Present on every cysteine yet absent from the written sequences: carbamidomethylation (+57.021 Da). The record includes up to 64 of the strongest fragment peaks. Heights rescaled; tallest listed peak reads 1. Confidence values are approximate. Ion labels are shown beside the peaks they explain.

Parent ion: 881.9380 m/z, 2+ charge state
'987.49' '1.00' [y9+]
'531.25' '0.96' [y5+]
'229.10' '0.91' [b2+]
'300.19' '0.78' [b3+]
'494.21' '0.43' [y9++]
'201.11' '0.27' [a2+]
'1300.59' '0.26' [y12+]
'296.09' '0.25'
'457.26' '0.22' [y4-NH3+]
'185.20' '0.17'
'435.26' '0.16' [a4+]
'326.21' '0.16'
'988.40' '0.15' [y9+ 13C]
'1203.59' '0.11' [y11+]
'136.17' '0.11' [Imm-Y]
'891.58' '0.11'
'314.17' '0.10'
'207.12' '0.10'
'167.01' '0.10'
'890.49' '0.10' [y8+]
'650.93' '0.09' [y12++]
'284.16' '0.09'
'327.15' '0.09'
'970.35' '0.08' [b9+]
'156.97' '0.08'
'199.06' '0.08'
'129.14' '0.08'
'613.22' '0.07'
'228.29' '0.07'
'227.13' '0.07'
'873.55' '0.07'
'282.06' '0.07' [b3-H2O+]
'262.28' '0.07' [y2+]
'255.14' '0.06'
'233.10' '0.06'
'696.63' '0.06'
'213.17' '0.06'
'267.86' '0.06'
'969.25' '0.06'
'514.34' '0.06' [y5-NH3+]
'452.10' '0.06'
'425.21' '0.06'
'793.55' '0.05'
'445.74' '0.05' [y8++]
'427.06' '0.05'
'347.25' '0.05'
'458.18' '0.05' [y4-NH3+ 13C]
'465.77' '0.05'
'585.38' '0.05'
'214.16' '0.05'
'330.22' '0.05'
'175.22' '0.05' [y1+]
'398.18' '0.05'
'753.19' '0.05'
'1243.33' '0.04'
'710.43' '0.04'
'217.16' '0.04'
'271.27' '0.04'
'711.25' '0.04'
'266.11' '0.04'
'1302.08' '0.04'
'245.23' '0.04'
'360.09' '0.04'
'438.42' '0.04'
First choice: VEAYPSEPPFDGVISR 99%
Mods: none | Molecular formula: C80H119N19O26 | Monoisotopic mass: 1761.8574 Da | Precursor mass error: +2.3 ppm | Bonds covered: 10 of 15 | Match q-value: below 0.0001 | Measured neutral mass: 1761.861 Da | Residues whose order the peaks leave open: V1-E2, S6-E7, F10-D11, G12-I14

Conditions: Taxon: Salmonella phage SPN3US. Sample details: material: cells; medium: M9CA medium with glucose. The digesting enzyme was trypsin. Measurements were performed with Orbitrap Fusion Lumos as the instrument. Fragment m/z values are accurate only to about 0.5.